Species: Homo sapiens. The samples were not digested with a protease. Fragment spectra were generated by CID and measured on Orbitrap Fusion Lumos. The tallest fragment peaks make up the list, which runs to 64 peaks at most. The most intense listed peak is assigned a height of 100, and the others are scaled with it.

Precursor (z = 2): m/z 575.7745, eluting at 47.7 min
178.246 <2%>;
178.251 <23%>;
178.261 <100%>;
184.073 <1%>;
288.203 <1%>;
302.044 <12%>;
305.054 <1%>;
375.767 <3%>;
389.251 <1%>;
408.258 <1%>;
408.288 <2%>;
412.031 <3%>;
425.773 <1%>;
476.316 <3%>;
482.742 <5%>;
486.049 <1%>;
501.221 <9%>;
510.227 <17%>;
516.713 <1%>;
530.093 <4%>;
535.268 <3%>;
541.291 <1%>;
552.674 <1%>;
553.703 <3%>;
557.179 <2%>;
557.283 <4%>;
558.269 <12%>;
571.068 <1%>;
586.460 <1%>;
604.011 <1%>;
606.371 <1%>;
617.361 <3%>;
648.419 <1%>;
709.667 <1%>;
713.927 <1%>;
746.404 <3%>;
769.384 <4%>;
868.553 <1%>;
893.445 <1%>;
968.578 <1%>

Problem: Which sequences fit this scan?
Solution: DAAM(+15.99)EDLTRL - 0.99

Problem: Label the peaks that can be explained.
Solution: 288.203 y2; 389.251 y3; 482.742 y8 2+; 501.221 b9-H2O 2+; 510.227 b9 2+; 617.361 y5; 746.404 y6; 893.445 y7

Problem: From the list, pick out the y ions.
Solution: y2, y3, y5, y6, y7 and y8.

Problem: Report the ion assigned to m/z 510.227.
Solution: The peak at m/z 510.227 is b9 2+: the first 9 residues (DAAMEDLTR), charge 2+.